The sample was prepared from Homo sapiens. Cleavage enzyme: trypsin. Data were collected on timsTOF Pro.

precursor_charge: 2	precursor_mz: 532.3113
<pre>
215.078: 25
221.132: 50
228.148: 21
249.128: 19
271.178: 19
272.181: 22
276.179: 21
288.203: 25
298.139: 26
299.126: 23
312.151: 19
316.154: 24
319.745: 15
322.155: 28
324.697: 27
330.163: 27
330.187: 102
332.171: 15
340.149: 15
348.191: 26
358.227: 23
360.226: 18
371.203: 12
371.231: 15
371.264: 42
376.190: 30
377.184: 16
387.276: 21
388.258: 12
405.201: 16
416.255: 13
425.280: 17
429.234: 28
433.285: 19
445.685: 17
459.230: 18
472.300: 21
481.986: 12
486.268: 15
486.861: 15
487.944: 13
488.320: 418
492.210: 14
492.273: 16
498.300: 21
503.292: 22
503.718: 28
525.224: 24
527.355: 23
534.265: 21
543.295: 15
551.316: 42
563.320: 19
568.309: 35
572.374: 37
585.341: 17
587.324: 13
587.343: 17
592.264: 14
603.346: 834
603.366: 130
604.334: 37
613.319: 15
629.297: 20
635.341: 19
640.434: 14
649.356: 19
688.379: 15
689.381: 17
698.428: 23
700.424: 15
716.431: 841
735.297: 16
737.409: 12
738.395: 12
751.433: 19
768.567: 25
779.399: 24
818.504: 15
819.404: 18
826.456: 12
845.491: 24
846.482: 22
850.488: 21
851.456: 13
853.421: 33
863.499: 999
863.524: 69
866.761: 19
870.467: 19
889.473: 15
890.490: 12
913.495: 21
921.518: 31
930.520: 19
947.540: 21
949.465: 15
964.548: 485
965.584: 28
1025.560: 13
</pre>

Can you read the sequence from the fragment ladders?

At charge 2+, a precursor m/z of 532.3113 gives a neutral mass of 1062.608 Da.

Series: y; read from: C-terminus; start: water plus a proton (19.018):
y2 288.203: +269.185 = a gap that could be L/I + R
y3 387.276: +99.073 = V
y4 488.320: +101.044 = T
y5 603.346: +115.026 = D
y6 716.431: +113.085 = L/I
y7 863.499: +147.068 = F
y8 964.548: +101.049 = T
What is left from the last y ion to MH+: 99.07 = V

Result: VTFLDTV[gap 269.185], incomplete where a mass is shown. I and L are not distinguished.

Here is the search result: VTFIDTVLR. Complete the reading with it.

- LR: calculated 269.185, observed 269.185
Peptide mass: 1062.607 Da (calculated).

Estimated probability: 99%
Peaks accounted for:
  271.178 y2-17
  288.203 y2
  330.163 internal-IDT
  348.191 b3
  376.190 internal-FID
  387.276 y3
  429.234 internal-IDTV
  488.320 y4
  585.341 y5-18
  603.346 y5
  716.431 y6
  845.491 y7-18
  863.499 y7
  964.548 y8